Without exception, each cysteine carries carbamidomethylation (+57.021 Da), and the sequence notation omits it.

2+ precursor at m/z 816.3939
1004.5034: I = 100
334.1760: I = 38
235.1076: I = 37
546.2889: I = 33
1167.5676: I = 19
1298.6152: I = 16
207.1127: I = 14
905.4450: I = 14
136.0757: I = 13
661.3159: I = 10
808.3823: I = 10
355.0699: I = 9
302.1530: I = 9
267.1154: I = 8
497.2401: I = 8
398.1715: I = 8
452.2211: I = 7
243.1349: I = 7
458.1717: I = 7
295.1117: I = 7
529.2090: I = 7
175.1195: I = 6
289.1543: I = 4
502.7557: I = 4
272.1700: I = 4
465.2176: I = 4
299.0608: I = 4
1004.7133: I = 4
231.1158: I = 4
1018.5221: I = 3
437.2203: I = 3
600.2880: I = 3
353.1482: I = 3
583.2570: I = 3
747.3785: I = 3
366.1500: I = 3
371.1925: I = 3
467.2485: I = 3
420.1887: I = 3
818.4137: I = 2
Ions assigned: y1+ +R = 175.1195; y4+ +ELE = 546.2889; y5+ +N(deam) = 661.3159; y6+ +F = 808.3823; y8+ +PV = 1004.5034; y8++ = 502.7557; y9+ +Y = 1167.5676; y10+ +M = 1298.6152; b2+ +YA = 235.1076; b3+ +V = 334.1760; b4+ +M = 465.2176; a2+ = 207.1127; a4+ = 437.2203; VM internal = 231.1158; EL internal = 243.1349; MY-CO internal = 267.1154; MY internal = 295.1117; AVM internal = 302.1530; immonium Y = 136.0757
Hits:
  YAVMYPVFN(deam)ELER (prob. 0.99)
Molecular formula: C76H110N16O22S | Precursor error: +1.9 ppm | Matched intensity: 77% | Bond coverage: 8 of 12 | Organism: Homo sapiens | Residues the ladder does not order: Y1-A2, P6-V7, E10-E12

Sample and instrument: The sample material stems from Homo sapiens. Fragmentation = HCD.